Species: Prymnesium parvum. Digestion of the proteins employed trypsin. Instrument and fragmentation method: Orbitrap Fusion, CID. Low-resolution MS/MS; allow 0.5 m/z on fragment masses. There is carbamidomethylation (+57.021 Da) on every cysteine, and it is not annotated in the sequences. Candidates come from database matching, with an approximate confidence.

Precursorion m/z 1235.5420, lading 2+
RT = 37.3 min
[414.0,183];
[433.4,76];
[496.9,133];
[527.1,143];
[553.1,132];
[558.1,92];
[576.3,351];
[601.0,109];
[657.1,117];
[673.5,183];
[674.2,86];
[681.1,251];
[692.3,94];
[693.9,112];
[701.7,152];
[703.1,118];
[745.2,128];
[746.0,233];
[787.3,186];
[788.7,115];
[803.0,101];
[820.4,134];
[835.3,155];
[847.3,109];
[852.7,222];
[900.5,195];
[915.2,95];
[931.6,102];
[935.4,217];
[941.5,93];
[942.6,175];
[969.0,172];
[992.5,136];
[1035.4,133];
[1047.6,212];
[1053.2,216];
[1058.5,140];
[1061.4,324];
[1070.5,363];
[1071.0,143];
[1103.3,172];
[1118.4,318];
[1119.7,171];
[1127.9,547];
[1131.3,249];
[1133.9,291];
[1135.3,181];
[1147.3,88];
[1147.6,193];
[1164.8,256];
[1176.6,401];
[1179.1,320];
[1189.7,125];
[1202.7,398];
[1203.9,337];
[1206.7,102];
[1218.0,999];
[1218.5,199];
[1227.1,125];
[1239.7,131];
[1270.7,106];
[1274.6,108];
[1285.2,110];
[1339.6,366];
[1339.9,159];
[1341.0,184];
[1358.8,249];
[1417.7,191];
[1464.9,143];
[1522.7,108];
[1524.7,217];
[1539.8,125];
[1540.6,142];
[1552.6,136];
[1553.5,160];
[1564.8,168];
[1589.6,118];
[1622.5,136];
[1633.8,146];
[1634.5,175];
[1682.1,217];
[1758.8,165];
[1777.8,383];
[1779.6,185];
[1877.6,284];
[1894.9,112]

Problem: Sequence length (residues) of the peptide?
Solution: 22 residues.

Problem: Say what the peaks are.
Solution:
576.3 y5
1047.6 y9
1176.6 y10
1339.6 y11
1539.8 y13
1070.5 y19++
1127.9 y20++
931.6 b9
1131.3 b11
1552.6 b14
1779.6 b16
1894.9 b17
674.2 y6-NH3
900.5 y8-H2O
1522.7 y13-NH3
1061.4 y19-H2O++
1633.8 b15-H2O
1553.5 b14 iso1

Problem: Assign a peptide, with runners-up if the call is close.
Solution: NTDTGGEQQAEYEEVKDEKDGK
Confidence: very strong, 99%
Other possibilities: none

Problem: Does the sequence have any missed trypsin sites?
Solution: Yes; the enzyme missed 2, after K16 and K19.

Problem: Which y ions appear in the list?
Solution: y5, y9, y10, y11, y13, y19 and y20.